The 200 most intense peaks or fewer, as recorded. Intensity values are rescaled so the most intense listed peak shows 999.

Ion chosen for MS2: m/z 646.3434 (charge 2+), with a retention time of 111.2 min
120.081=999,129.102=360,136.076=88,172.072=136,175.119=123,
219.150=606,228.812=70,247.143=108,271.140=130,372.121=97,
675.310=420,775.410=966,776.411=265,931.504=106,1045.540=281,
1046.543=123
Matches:
* FVNGVPNFLER (confidence 0.90)
Formula: C60H90N16O16; Theoretical neutral mass: 1290.6721 Da; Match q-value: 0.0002; Protein: Probable methylenetetrahydrofolate reductase (NADPH) (mthf-1, Q17693); Protein's organism: Caenorhabditis elegans; Residues the ladder does not order: F1-V2, G4-V5, P6-E10
Annotated peaks: 120.081: immonium F, 172.072: int. NG, 175.119: y1, 219.150: a2, 247.143: b2, 271.140: int. VNG, 775.410: y6, 776.411: y6 M+1, 931.504: y8, 1045.540: y9, 1046.543: y9 M+1

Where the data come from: The sample material stems from Caenorhabditis elegans. The study asks how C. elegans encodes a learned salt concentration, and seeks neuronal targets of the kinase PKC-1. Neuron-specific proteins were biotinylated by pan-neuronal TurboID and enriched with streptavidin. Total and phosphopeptide profiles were then compared between pkc-1 loss-of-function mutants and worms expressing gain-of-function pkc-1 pan-neuronally, in triplicate. Recorded for this sample: material: whole animals, neuronal proteins labelled by TurboID; genotype: pan-neuronal pkc-1(A160E) gain of function; pan-neuronal TurboID; time: young adult; extract: streptavidin-enriched proteins, total peptides. The proteins were cleaved with trypsin. Measured on Q Exactive HF (HCD).